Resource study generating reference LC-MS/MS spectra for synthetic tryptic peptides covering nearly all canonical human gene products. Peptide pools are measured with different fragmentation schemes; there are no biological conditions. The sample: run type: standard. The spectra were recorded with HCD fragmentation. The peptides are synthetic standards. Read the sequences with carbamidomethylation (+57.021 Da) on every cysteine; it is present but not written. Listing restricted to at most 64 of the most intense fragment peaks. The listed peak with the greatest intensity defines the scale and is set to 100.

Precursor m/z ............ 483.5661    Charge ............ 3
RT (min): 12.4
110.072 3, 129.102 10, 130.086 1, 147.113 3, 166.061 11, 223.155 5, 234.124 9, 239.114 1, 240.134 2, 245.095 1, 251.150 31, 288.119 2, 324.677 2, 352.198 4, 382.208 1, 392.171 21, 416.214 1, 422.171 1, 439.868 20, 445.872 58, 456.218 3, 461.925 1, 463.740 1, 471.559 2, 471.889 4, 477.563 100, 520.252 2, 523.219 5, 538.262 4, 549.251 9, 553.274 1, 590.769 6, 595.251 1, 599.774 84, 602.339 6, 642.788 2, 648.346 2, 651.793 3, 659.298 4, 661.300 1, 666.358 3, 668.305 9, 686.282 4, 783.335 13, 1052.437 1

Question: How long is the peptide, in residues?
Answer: Its length is 12 residues.

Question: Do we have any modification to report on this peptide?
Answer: Nope.

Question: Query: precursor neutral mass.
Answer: Mass (neutral) 1447.676 Da, computed as (m/z − 1.00728) × 3.

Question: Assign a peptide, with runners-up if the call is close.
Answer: IHTGEKPYTCDK [0.99]

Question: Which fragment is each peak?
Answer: Imm-H = 110.07; y1-H2O = 129.10; y1-NH3 = 130.09; y1 = 147.11; a2 = 223.16; internal HT = 239.11; b2 = 251.15; internal TGE = 288.12; b6-H2O++ = 324.68; b3 = 352.20; b7++ = 382.21; y6++ = 392.17; internal TGEK = 416.21; y3 = 422.17; y11+++ = 445.87; y7++ = 456.22; b8++ = 463.74; precursor-H2O+++ = 477.56; b5-H2O = 520.25; y4 = 523.22; b5 = 538.26; y9++ = 549.25; y10-H2O++ = 590.77; y10++ = 599.77; b11-H2O++ = 642.79; b6-H2O = 648.35; b11++ = 651.79; y11-H2O++ = 659.30; b6 = 666.36; y11++ = 668.31; y5 = 686.28; y6 = 783.34